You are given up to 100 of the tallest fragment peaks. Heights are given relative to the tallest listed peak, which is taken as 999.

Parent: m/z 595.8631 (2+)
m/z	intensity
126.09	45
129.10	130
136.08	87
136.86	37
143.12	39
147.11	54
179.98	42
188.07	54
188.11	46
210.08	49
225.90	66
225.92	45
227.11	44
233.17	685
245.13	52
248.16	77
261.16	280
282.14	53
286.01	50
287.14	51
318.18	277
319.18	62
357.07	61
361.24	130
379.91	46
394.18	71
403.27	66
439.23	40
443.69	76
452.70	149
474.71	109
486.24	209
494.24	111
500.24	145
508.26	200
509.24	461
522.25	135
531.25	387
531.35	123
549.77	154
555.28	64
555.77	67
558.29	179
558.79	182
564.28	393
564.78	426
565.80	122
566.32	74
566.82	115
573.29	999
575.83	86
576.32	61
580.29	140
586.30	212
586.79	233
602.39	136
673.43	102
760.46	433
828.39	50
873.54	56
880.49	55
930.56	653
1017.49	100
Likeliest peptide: FLGLSAAGILTK (almost certain, 99%)
Modified residues: none; Formula: C56H95N13O15; Calculated mass: 1189.7071 Da; Matched intensity: 32%; Bond coverage: 9 of 11; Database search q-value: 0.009; Neutral mass: 1189.712 Da; Cleavage: one end was not made by the enzyme; Order not fixed by the main ion series: F1-L2, G8-I9
Explained peaks: 129.10 = y1-H2O, 147.11 = y1, 233.17 = a2, 248.16 = y2, 261.16 = b2, 287.14 = internal SAAG, 318.18 = b3, 361.24 = y3, 531.35 = y5, 602.39 = y6, 673.43 = y7, 760.46 = y8, 873.54 = y9, 930.56 = y10

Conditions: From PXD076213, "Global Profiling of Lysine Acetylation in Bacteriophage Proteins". Proteins were proteolysed with trypsin. Setup: Q Exactive HF, HCD.